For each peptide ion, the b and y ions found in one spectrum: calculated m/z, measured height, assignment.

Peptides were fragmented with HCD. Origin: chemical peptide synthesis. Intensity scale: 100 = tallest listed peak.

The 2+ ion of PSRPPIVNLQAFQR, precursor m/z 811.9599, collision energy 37
175.119		49 (y1+)
185.092		10 (b2+)
303.178		4 (y2+)
341.193		54 (b3+)
431.251		8 (b8++)
487.793		10 (b9++)
551.822		8 (b10++)
587.341		5 (b11++)
641.867		30 (y11++)
648.383		7 (b6+)
649.342		5 (y5+)
719.917		5 (y12++)
747.451		10 (b7+)
762.426		9 (y6+)
861.494		14 (b8+)
876.469		14 (y7+)
974.578		5 (b9+)
975.537		16 (y8+)
1088.621		8 (y9+)
1102.637		10 (b10+)
1173.674		5 (b11+)
1185.674		22 (y10+)
1282.727		100 (y11+)

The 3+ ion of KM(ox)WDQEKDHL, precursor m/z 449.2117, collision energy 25
132.102		28 (y1+)
256.645		6 (y4++)
269.161		7 (y2+)
276.138		4 (b2+)
289.126		3 (b4++)
321.166		5 (y5++)
384.188		10 (y3+)
385.196		34 (y6++)
442.709		5 (y7++)
462.217		3 (b3+)
512.283		16 (y4+)
535.749		34 (y8++)
539.237		6 (b8++)
607.767		100 (b9++)
609.266		71 (y9++)
641.325		14 (y5+)
705.302		6 (b5+)
884.411		3 (y7+)

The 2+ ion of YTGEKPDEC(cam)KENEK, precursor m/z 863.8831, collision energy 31
265.118		17 (b2+)
276.155		4 (y2+)
322.140		5 (b3+)
390.198		10 (y3+)
451.182		28 (b4+)
519.241		9 (y4+)
579.277		11 (b5+)
638.796		19 (y10++)
647.336		4 (y5+)
703.317		3 (y11++)
726.309		3 (b12++)
731.828		27 (y12++)
782.351		22 (y13++)
790.830		18 (b13++)
807.367		7 (y6+)
920.400		6 (b8+)
936.409		16 (y7+)
1051.436		5 (y8+)
1148.489		100 (y9+)
1208.525		6 (b10+)
1276.584		14 (y10+)
1337.568		7 (b11+)
1462.648		9 (y12+)

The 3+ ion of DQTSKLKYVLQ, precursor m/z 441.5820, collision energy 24
147.076		100 (y1+)
244.093		63 (b2+)
260.160		12 (y2+)
345.140		10 (b3+)
359.229		1 (y3+)
432.173		1 (b4+)
446.287		2 (y7++)
482.759		4 (b8++)
489.803		6 (y8++)
532.293		45 (b9++)
540.327		72 (y9++)
560.267		3 (b5+)
588.835		41 (b10++)
604.356		2 (y10++)
650.387		2 (y5+)
673.352		3 (b6+)
763.471		3 (y6+)
801.446		2 (b7+)
1063.578		2 (b9+)

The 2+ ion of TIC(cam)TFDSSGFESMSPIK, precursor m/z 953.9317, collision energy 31
147.113		14 (y1+)
215.139		70 (b2+)
357.250		72 (y3+)
375.170		45 (b3+)
444.282		54 (y4+)
575.322		9 (y5+)
662.354		48 (y6+)
791.397		40 (y7+)
938.465		24 (y8+)
995.487		70 (y9+)
1082.519		73 (y10+)
1169.551		97 (y11+)
1284.578		100 (y12+)
1431.646		69 (y13+)
1532.694		31 (y14+)

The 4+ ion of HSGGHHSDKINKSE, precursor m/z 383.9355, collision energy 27
148.060		41 (y1+)
225.098		49 (b2+)
234.102		4 (b7+++)
235.092		21 (y2+)
238.604		22 (b5++)
282.120		4 (b3+)
295.661		7 (y5++)
307.133		24 (b6++)
315.142		6 (b9+++)
339.141		59 (b4+)
350.649		14 (b7++)
352.837		7 (b10+++)
353.181		90 (y9+++)
359.708		17 (y6++)
363.187		28 (y3+)
398.867		11 (y10+++)
408.163		46 (b8++)
417.874		5 (y11+++)
433.550		22 (b12+++)
436.881		22 (y12+++)
460.738		51 (y8++)
462.560		34 (b13+++)
465.892		49 (y13+++)
472.210		28 (b9++)
476.200		100 (b5+)
477.230		81 (y4+)
529.267		51 (y9++)
590.314		27 (y5+)
718.409		6 (y6+)
815.318		4 (b8+)
920.468		5 (y8+)

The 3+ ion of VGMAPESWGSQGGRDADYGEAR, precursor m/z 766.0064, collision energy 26
157.097		1 (b2+)
175.119		1 (y1+)
246.156		2 (y2+)
288.138		15 (b3+)
359.175		9 (b4+)
432.220		1 (y4+)
456.228		1 (b5+)
555.252		1 (y10++)
583.763		1 (y11++)
585.270		1 (b6+)
595.283		5 (y5+)
647.792		1 (y12++)
672.302		1 (b7+)
691.308		1 (y13++)
710.310		1 (y6+)
719.819		7 (y14++)
781.348		1 (y7+)
793.854		1 (b16++)
812.859		6 (y15++)
856.375		11 (y16++)
858.381		1 (b8+)
896.374		1 (y8+)
920.896		5 (y17++)
961.410		2 (b19++)
969.422		100 (y18++)
1004.941		13 (y19++)
1025.932		1 (b20++)
1070.461		3 (y20++)
1098.972		7 (y21++)

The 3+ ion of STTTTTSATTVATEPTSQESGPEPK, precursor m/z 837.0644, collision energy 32
189.087		20 (b2+)
244.166		51 (y2+)
527.282		16 (y5+)
578.778		54 (y11++)
614.314		32 (y6+)
743.357		23 (y7+)
871.416		9 (y8+)
958.448		33 (y9+)
1059.495		22 (y10+)
1156.548		100 (y11+)
1285.591		9 (y12+)
1386.638		12 (y13+)
1457.675		18 (y14+)

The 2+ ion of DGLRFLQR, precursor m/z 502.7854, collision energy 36
173.056		2 (b2+)
175.119		27 (y1+)
303.178		6 (y2+)
351.700		5 (b6++)
360.219		2 (y5++)
416.262		8 (y3+)
416.761		1 (y6++)
442.241		6 (b4+)
445.272		100 (y7++)
563.330		23 (y4+)
589.309		5 (b5+)
702.393		26 (b6+)
719.431		2 (y5+)
830.452		7 (b7+)

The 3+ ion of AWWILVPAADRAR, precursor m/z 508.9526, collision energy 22
175.119		1 (y1+)
258.124		25 (b2+)
378.709		3 (y7++)
402.257		1 (y3+)
428.243		8 (y8++)
444.203		9 (b3+)
484.785		31 (y9++)
541.327		41 (y10++)
557.287		2 (b4+)
634.367		100 (y11++)
670.371		1 (b5+)
727.407		1 (y12++)

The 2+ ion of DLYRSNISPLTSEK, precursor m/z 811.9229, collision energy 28
147.113		45 (y1+)
229.118		8 (b2+)
276.155		22 (y2+)
363.187		62 (y3+)
381.206		6 (y7++)
464.235		53 (y4+)
475.241		6 (b8++)
523.767		15 (b9++)
548.283		11 (b4+)
577.319		4 (y5+)
580.309		8 (b10++)
616.336		4 (y11++)
630.833		10 (b11++)
635.315		4 (b5+)
674.372		69 (y6+)
697.867		6 (y12++)
749.358		9 (b6+)
754.409		100 (y13++)
761.404		35 (y7+)
862.442		43 (b7+)
874.488		4 (y8+)
949.474		95 (b8+)
988.531		4 (y9+)
1075.563		11 (y10+)
1159.611		38 (b10+)
1260.658		23 (b11+)
1347.690		8 (b12+)
1476.733		7 (b13+)